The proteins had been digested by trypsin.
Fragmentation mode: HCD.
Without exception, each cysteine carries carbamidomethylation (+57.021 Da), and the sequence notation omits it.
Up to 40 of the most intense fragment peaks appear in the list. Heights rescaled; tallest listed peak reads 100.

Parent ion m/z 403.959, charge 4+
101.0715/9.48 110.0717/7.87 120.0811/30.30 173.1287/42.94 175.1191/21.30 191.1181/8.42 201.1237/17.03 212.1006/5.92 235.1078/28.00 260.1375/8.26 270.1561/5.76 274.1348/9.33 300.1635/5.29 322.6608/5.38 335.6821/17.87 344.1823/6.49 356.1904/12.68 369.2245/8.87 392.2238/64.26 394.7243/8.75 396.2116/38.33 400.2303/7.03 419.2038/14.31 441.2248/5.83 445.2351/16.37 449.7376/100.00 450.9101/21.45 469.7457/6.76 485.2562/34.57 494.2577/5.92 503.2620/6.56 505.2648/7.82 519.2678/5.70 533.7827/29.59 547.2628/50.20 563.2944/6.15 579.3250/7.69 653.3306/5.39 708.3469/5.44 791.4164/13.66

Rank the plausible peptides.
DFRQPADLAMHRR
Confidence in the match: high

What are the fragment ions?
* 101.0715 = imm. Q
* 110.0717 = imm. H
* 120.0811 = imm. F
* 175.1191 = y1
* 235.1078 = a2
* 274.1348 = b4 2+
* 300.1635 = y4 2+
* 322.6608 = b5 2+
* 335.6821 = y5 2+
* 356.1904 = y9 3+
* 392.2238 = y6 2+
* 419.2038 = b3
* 441.2248 = y7-NH3 2+
* 449.7376 = y7 2+
* 450.9101 = y11 3+
* 485.2562 = y8 2+
* 519.2678 = a4
* 533.7827 = y9 2+
* 547.2628 = b4
* 653.3306 = y5-NH3

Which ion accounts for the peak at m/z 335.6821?
m/z 335.6821 is y5 2+: the last 5 residues (AMHRR), charge 2+.

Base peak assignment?
The peak at m/z 449.7376 is the ion y7 2+, which here means the last 7 residues (DLAMHRR), charge 2+.